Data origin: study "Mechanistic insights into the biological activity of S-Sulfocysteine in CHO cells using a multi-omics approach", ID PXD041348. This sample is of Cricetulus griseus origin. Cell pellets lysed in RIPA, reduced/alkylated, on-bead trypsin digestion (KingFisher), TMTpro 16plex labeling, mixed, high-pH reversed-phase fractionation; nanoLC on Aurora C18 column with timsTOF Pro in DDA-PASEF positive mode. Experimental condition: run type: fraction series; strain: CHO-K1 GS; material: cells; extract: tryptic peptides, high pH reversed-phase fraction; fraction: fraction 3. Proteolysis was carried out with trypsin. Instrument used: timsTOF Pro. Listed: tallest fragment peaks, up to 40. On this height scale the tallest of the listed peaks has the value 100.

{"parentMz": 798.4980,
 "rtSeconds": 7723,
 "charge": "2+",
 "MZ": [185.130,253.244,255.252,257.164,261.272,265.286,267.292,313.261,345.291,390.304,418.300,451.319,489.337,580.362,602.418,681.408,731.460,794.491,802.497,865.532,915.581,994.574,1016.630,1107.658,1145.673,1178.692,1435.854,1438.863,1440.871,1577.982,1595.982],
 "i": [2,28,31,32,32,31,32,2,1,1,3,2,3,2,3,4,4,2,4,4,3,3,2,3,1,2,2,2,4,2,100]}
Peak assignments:
451.319 y1+ +K(tmtpro)
580.362 y2+ +E
681.408 y3+ +T
794.491 y4+ +L
865.532 y5+ +A
994.574 y6+ +E
1107.658 y7+ +L
1178.692 y8+ +A
418.300 b1+ +(tmtpro)-L
489.337 b2+ +A
602.418 b3+ +L
731.460 b4+ +E
802.497 b5+ +A
915.581 b6+ +L
1016.630 b7+ +T
1145.673 b8+ +E
390.304 a1+
1595.982 parent+
Leading candidate: (tmtpro)-LALEALTEK(tmtpro)
P(correct): 90%
Mods: a TMTpro tag on the N-terminus and a TMTpro tag on K9
Monoisotopic mass: 1594.9791 Da
Precursor mass error: +1.5 ppm
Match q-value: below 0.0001
Observed mass: 1594.981 Da